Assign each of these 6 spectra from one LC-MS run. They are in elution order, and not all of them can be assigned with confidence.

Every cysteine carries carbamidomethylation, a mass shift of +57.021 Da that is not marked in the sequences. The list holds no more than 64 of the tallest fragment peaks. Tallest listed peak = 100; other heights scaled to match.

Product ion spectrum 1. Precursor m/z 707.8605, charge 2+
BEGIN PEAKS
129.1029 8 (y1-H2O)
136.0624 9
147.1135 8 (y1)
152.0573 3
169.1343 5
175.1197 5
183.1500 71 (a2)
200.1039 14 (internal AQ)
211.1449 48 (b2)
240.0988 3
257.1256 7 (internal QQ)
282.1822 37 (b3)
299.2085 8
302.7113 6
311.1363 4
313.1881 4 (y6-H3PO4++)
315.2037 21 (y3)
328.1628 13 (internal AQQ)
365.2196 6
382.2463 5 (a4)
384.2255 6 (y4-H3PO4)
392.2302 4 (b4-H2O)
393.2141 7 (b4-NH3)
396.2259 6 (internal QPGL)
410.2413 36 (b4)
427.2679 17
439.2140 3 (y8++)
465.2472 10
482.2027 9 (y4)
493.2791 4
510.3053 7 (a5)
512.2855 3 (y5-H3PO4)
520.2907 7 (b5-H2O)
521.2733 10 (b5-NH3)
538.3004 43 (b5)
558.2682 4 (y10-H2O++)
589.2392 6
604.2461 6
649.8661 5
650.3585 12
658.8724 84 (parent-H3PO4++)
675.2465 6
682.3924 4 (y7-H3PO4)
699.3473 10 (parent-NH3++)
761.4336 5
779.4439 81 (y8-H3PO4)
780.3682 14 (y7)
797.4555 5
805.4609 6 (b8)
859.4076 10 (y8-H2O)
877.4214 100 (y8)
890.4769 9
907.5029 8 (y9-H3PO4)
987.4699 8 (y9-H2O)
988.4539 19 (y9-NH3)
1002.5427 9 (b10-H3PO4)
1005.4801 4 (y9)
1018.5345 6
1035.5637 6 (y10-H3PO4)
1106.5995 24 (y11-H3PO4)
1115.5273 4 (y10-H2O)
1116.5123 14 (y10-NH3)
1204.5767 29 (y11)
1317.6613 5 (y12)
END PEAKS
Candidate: PLAQQPGLQS(+79.97)PAK
Match confidence: 99%
Other possibilities: none found
PTMs: phosphorylation on S10
Cleavages seen: 10 of 12
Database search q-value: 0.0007
Protein's organism: Homo sapiens

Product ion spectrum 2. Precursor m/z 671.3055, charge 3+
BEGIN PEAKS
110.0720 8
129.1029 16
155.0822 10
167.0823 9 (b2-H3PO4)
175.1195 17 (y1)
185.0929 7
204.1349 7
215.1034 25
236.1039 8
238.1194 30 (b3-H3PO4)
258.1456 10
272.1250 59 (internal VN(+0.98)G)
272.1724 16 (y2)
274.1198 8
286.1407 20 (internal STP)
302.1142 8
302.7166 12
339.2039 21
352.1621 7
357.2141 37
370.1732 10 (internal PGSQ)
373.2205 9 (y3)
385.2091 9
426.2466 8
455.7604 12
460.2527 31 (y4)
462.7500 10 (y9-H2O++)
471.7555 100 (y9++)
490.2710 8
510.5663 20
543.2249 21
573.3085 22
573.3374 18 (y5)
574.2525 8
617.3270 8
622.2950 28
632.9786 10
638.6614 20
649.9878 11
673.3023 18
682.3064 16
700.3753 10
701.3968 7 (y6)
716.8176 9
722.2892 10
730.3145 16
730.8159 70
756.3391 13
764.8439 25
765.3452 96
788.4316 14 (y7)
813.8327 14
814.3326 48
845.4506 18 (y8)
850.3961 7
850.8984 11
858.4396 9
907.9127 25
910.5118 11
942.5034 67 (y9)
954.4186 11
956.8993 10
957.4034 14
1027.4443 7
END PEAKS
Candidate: S(+79.97)PASTSSVN(+0.98)GTPGSQLSTPR
Match confidence: 90%
Other possibilities: none found
PTMs: phosphorylation on S1 and deamidation on N9
Cleavages seen: 9 of 19
Protein's organism: Homo sapiens

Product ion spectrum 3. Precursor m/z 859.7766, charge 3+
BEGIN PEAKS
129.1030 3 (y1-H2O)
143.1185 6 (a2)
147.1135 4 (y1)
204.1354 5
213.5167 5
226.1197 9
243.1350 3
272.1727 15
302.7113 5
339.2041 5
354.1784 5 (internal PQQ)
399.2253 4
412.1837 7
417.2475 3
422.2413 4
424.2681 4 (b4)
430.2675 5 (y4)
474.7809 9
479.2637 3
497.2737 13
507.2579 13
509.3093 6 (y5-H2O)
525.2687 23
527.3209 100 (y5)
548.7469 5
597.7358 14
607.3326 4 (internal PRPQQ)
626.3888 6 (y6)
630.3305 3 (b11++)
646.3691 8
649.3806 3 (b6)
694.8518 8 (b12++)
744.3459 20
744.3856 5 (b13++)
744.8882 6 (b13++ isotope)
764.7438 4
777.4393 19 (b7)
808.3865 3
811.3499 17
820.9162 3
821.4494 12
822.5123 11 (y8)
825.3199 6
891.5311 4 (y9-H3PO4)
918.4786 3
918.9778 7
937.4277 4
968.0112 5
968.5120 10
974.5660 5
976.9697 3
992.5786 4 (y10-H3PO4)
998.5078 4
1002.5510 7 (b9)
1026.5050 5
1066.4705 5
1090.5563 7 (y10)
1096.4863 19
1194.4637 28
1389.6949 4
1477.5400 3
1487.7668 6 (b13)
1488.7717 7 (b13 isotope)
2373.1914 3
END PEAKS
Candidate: GLPRPQQPQQEEVTS(+79.97)PVVPPSVK
Match confidence: 98%
Other possibilities: none found
PTMs: phosphorylation on S15
Cleavages seen: 12 of 22
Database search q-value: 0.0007
Protein's organism: Homo sapiens

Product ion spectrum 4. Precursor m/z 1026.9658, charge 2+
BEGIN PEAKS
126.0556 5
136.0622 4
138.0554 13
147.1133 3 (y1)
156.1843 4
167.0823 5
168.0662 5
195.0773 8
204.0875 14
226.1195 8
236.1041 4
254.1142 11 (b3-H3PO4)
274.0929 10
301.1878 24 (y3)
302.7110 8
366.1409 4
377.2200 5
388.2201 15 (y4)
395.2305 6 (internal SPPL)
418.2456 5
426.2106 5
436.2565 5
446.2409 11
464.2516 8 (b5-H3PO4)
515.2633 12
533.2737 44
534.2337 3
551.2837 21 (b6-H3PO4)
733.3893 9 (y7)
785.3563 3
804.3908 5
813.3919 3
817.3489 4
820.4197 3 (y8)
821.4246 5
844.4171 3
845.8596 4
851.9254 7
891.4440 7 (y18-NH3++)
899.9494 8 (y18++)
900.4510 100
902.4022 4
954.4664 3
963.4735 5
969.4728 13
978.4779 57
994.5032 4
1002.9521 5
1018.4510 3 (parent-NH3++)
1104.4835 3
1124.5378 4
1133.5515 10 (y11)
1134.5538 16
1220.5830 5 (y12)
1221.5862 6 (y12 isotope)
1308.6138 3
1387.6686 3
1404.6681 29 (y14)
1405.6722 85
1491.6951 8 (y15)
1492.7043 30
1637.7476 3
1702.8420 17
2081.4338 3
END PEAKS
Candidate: S(+79.97)SPPLSPSSPSESPTFSPGK
Match confidence: 85%
Other possibilities: SS(+79.97)PPLSPSSPSESPTFSPGK, probability 15%
Positional isomers that this scan does not fully resolve.
PTMs: phosphorylation on S1
Cleavages seen: 10 of 19
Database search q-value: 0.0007
Protein's organism: Homo sapiens

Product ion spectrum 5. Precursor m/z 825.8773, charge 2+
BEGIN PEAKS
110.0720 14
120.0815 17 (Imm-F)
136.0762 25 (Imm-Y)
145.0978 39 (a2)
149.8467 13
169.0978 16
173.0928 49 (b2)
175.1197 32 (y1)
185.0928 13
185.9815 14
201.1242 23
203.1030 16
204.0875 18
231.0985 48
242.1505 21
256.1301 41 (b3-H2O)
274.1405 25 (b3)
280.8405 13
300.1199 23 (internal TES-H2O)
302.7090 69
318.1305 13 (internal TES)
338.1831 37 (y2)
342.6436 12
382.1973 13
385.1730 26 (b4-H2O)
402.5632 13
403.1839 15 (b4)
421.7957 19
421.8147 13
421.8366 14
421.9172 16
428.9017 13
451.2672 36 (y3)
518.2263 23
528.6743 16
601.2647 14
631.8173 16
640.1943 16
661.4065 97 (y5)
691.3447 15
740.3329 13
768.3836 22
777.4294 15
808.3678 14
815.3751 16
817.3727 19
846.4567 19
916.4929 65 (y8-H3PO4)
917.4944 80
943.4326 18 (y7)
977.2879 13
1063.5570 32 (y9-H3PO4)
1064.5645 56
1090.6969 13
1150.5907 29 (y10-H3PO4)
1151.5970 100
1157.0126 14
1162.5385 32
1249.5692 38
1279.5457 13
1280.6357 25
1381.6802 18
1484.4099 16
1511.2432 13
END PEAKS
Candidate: TATESFAS(+79.97)DPILYR
Match confidence: 99%
Other possibilities: none found
PTMs: phosphorylation on S8
Cleavages seen: 8 of 13
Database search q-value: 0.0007
Protein's organism: Homo sapiens

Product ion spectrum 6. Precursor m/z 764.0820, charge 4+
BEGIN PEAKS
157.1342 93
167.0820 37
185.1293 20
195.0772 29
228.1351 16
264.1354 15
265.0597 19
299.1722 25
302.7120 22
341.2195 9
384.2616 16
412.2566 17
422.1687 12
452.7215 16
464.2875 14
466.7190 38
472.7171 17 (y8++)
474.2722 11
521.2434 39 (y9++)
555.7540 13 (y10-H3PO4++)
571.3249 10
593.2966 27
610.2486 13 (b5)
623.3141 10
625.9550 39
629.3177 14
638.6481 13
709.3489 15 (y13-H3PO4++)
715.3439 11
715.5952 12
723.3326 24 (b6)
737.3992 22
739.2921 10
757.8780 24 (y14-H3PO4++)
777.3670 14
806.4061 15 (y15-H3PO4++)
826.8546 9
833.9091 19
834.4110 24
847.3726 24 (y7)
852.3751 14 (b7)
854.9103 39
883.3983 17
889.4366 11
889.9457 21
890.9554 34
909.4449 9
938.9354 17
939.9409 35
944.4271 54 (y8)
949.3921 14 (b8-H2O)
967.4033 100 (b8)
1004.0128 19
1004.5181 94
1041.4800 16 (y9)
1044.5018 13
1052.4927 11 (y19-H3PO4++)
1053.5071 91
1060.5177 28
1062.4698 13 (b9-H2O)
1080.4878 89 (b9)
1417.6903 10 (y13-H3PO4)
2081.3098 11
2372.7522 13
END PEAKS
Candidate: EVHDELEDLPS(+79.97)PPPPLS(+79.97)PPPTTS(+79.97)PHK
Match confidence: 65%
Other possibilities: EVHDELEDLPS(+79.97)PPPPLS(+79.97)PPPTT(+79.97)SPHK, probability 10%; EVHDELEDLPS(+79.97)PPPPLS(+79.97)PPPT(+79.97)TSPHK, probability 10%
Positional isomers that this scan does not fully resolve.
Protein's organism: Homo sapiens

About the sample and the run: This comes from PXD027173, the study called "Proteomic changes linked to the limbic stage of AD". The material is from Homo sapiens. Cleaved with trypsin. Data were collected with HCD fragmentation on Q Exactive HF.